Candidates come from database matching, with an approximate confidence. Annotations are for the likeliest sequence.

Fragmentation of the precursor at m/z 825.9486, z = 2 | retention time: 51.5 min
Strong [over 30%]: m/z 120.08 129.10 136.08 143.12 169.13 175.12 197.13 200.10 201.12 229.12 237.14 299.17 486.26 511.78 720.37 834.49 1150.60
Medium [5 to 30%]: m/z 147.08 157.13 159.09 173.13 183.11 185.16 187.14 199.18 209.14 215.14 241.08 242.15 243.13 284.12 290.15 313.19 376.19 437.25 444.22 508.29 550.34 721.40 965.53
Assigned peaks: 237.14 is b2 +HV | 437.25 is b4 +TV | 550.34 is b5 +I | 721.40 is b8 +GGG | 834.49 is b9 +L | 965.53 is b10 +M | 511.78 is b11^2 +G | 1150.60 is b13 +AG | 299.17 is y3-H2O | 209.14 is a2 | 242.15 is AGI internal | 313.19 is IAQ internal
ID: HVTVIGGGLMGAGIAQVA [medium]
Neutral mass: 1649.883 Da

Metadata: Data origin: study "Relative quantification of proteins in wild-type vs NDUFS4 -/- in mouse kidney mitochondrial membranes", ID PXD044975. The sample was prepared from Mus musculus. Sample details: material: kidney mitochondrial membranes; genotype: Ndufs4 knockout (-/-); health: Leigh syndrome model; time: age 4-5 weeks. The peptides come from proteins digested with trypsin. Acquisition: HCD on Q Exactive HF.